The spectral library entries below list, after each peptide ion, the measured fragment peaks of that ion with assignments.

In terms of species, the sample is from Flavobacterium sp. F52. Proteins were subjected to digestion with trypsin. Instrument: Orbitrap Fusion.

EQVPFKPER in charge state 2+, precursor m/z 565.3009
240.099	5	b2-H2O
258.109	12	b2
357.175	4	b3
364.181	4	?
376.148	4	?
384.185	4	y3-NH3
386.134	3	?
387.220	11	y6^2+
401.214	16	y3
404.147	5	?
407.732	3	?
436.753	12	y7^2+
440.231	5	?
494.739	3	?
501.279	4	?
523.587	7	?
523.925	7	?
529.306	5	y4
539.256	3	?
544.918	17	?
545.251	22	?
545.587	3	?
547.781	4	?
556.296	26	parent-H2O^2+
556.747	6	?
556.770	5	?
557.244	9	?
566.920	6	?
566.958	3	?
569.281	6	?
587.296	3	?
656.307	17	?
676.373	8	y5
678.378	4	?
697.304	3	?
726.332	3	?
727.342	10	?
758.336	4	?
773.428	100	y6
872.494	10	y7
Assignment confidence: secure

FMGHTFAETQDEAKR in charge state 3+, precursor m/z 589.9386
251.123	10	a2
296.136	10	GHT internal
364.685	11	y6-H2O^2+
365.180	11	y6-NH3^2+
397.692	17	?
424.214	15	y7^2+
445.200	13	?
491.235	10	?
497.237	22	y13^3+
503.292	29	y4
514.237	11	?
515.249	10	y9-H2O^2+
524.258	10	y9^2+
540.918	21	y14^3+
541.250	23	y14^3+ iso1
556.233	11	b5-H2O
558.270	25	?
574.245	13	b5
578.595	17	?
580.759	10	?
581.261	14	?
583.935	27	parent-H2O^3+
597.787	14	y10^2+
618.318	100	y5
643.286	11	?
648.315	16	y11^2+
716.838	13	y12^2+
721.308	13	b6
727.830	10	?
729.351	20	y6-NH3
736.346	21	y13-H2O^2+
745.352	39	y13^2+
745.853	40	y13^2+ iso1
746.374	59	y6
774.335	13	b7-H2O
792.345	20	b7
810.868	13	y14^2+
811.374	15	y14^2+ iso1
847.422	36	y7
921.393	20	b8
Assignment confidence: secure